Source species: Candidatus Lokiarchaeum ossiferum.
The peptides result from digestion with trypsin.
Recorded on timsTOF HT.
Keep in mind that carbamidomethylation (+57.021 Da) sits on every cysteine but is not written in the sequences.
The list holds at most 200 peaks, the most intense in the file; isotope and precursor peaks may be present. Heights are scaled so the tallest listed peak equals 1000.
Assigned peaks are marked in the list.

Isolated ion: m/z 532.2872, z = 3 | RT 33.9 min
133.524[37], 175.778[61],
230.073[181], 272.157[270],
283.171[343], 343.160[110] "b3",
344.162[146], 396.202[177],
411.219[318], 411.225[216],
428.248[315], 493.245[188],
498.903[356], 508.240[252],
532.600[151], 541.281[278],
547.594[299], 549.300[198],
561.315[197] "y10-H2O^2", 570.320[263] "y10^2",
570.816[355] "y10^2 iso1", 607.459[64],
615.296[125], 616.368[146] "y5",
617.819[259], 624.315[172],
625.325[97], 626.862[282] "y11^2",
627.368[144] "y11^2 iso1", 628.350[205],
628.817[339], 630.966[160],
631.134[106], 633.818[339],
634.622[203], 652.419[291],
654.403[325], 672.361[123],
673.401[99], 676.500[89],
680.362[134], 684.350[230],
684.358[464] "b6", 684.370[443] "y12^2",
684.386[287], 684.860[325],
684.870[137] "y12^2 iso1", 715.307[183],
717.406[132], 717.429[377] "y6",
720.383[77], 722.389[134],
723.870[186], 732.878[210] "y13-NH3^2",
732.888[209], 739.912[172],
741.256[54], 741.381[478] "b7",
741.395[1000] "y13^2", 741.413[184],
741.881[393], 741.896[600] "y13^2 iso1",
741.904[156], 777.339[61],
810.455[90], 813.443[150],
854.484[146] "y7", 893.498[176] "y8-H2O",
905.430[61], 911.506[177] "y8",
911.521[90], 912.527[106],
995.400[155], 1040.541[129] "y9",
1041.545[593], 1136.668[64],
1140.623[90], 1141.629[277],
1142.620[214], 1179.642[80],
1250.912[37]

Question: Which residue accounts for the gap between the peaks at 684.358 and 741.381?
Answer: The spacing of 57.023 matches glycine (G), whose residue mass is 57.021.

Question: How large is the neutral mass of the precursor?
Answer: Result 1593.840 Da; calc: (m/z − 1.00728) × 3.

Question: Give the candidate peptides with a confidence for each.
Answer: {"INDIVEGHTVQITR": "99%"}